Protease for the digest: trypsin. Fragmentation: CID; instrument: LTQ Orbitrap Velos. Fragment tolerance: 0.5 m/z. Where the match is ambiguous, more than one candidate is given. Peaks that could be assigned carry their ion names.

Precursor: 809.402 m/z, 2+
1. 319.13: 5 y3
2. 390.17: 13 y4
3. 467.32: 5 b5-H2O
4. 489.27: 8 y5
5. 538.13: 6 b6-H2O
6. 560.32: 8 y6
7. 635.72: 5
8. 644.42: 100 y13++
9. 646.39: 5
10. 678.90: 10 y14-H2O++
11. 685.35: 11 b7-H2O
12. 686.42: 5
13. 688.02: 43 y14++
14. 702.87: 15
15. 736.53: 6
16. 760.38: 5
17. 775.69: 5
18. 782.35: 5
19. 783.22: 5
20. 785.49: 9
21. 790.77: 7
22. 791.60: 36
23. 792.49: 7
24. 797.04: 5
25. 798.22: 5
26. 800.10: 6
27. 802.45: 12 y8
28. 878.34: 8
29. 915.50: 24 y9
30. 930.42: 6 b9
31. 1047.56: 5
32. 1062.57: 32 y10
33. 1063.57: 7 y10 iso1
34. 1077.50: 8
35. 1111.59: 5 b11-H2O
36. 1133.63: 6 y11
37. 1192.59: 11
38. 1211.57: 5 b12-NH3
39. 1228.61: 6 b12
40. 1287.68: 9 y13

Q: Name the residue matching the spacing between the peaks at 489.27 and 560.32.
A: With a residue mass of 71.04, alanine (A) matches the gap of 71.05.

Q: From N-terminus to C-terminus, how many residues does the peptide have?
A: The peptide has 16 residues.

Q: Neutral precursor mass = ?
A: The m/z less the proton mass (1.00728), all multiplied by 2, is 1616.789 Da.

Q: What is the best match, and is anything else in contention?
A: {"ENSPGAFLNQAVAGSR": "99%"}

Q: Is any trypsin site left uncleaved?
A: The peptide contains none.